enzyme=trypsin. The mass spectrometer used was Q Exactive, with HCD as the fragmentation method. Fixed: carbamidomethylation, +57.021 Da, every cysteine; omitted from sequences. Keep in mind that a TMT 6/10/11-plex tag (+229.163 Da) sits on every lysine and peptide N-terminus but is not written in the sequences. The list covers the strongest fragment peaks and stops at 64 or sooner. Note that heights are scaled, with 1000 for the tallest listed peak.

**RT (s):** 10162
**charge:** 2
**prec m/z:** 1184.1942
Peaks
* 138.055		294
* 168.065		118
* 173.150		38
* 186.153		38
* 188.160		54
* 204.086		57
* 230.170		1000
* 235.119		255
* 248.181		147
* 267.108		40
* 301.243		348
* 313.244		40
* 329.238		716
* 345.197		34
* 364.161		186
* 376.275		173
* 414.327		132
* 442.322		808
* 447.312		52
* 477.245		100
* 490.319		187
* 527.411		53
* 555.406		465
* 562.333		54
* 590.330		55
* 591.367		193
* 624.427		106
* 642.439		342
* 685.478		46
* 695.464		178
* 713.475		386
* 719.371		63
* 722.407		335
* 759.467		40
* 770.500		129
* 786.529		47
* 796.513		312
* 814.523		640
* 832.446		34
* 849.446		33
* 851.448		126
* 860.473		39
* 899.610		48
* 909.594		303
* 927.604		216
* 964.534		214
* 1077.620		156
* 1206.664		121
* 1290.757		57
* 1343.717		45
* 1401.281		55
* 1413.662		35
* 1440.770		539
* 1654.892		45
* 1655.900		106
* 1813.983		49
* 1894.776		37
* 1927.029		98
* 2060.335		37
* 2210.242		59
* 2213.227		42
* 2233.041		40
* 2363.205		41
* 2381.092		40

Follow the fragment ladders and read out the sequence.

Precursor m/z 1184.1942, charge 2+, neutral mass 2366.374 Da.

y series, C-terminal residue first, counted from water plus a proton (19.018):
y1 376.275: +357.257 = K(+229.16)
y2 490.319: +114.044 = N
y3 591.367: +101.048 = T
y4 722.407: +131.040 = M
y5 851.448: +129.041 = E
y6 964.534: +113.086 = L/I
y7 1077.620: +113.086 = L/I
y8 1206.664: +129.044 = E
y9 1343.717: +137.053 = H
y10 1440.770: +97.053 = P
y12 1654.892: +214.122 = possibly L/I + T (order not shown)
From the final y ion to the full peptide (MH+): 712.49 = a gap that this step does not resolve

b ions, from the N-terminus, starting at a proton (1.007):
b1 329.238: +328.231 = V with the terminal +229.16
b2 442.322: +113.084 = L/I
b3 555.406: +113.084 = L/I
b4 642.439: +87.033 = S
b5 713.475: +71.036 = A
b6 814.523: +101.048 = T
b7 927.604: +113.081 = L/I
b 1290.757: +363.153 = a gap that this step does not resolve

Peptide: VLISATLPHEILEMTNK | calculated mass: 2366.365 Da. Caveat: nothing in these steps tells L from I.

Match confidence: 99%
Peak assignments:
- intact tag, 230.170
- b2, 442.322
- b1, 329.238
- b6, 814.523
- y10, 1440.770
- b3, 555.406
- b5, 713.475
- a1, 301.243
- b4, 642.439
- y4, 722.407
- b6-H2O, 796.513
- b7-H2O, 909.594
- PH internal, 235.119
- b7, 927.604
- y6, 964.534
- y3, 591.367
- y2, 490.319
- PHE internal, 364.161
- b5-H2O, 695.464
- y1, 376.275
- y7, 1077.620
- a2, 414.327
- y5, 851.448
- y8, 1206.664
- b4-H2O, 624.427
- LPHE internal, 477.245
- PHEILE internal, 719.371
- b10, 1290.757
- PHEIL internal, 590.330
- a3, 527.411
- a7, 899.610
- a6, 786.529
- a5, 685.478
- y12, 1654.892
- y9, 1343.717
- HE internal, 267.108